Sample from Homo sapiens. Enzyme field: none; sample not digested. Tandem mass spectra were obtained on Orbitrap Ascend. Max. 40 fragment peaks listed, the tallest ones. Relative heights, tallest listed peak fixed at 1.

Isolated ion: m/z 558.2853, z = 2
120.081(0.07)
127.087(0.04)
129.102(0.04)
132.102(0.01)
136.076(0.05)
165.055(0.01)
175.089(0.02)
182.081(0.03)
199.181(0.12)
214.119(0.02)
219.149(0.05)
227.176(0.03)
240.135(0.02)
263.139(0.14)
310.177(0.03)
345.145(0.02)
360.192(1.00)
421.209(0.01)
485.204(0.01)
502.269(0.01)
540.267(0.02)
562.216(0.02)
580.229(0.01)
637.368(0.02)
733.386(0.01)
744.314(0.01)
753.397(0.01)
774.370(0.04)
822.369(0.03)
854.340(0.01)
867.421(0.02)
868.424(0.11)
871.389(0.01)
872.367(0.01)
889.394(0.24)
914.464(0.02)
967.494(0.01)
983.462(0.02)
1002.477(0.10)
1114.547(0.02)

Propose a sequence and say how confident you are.
ILDSFTEKY
Conf.: 99%
Competing matches: none

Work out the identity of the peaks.
F immonium: 120.081
Y immonium: 136.076
y1: 182.081
a2: 199.181
b2: 227.176
y2: 310.177
y3-H2O: 421.209
y4: 540.267
y6: 774.370
y7-H2O: 871.389
y7-NH3: 872.367
y7: 889.394
y8: 1002.477

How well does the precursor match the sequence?
The m/z calculates to 558.2846, so the error is +1.3 ppm.

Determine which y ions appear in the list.
y1, y2, y4, y6, y7 and y8.